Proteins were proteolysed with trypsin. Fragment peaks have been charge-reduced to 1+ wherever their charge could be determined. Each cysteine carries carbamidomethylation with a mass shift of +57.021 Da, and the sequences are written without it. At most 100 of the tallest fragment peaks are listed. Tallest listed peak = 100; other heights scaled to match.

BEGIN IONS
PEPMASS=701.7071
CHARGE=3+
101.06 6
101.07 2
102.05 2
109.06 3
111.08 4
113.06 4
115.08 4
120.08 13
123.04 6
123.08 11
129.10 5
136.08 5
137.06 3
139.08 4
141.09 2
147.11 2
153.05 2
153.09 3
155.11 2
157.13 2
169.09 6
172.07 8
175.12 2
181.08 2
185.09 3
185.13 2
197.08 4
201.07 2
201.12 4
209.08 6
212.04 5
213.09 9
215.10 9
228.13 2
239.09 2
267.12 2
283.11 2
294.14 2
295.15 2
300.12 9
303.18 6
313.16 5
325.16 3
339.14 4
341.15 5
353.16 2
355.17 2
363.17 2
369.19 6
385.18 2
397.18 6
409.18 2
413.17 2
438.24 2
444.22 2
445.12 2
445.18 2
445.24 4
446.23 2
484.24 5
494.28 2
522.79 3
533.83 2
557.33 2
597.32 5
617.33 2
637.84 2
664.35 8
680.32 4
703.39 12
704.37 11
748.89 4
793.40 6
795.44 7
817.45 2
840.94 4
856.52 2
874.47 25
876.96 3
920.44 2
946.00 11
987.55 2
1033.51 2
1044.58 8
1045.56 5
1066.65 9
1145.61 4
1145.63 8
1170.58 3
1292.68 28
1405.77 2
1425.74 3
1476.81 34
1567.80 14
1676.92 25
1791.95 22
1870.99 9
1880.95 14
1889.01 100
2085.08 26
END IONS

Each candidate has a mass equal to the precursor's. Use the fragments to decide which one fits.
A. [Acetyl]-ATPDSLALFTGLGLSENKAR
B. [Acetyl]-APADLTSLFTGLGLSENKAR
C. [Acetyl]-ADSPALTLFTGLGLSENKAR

The answer is A. b and y ions that find a matching peak: 19 for A, 13 for B and 14 for C.

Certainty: confident, 99%
Annotated peaks:
ion	m/z
y(18)	1889.01
y(14)	1476.81
y(12)	1292.68
y(16)	1676.92
y(8)	874.47
y(17)	1791.95
immonium F	120.08
y(13)++	703.39
y(6)	704.37
b(2)	215.10
int. PD	213.09
y(18)-H2O	1870.99
int. PDS	300.12
y(11)	1145.63
y(10)	1044.58
y(15)++	795.44
b(8)-H2O	793.40
int. PDSLA	484.24
int. PDSLAL	597.32
b(7)-H2O	680.32
int. SL	201.12
y(10)++	522.79
int. PD-CO	185.09
int. LA	185.13
y(5)	617.33
int. GLG	228.13
int. LA-CO	157.13
y(9)	987.55
y(1)	175.12
b(3)-H2O	294.14
y(13)	1405.77
y(7)	817.45
immonium E	102.05
y(12)-H2O++	637.84
y(9)++	494.28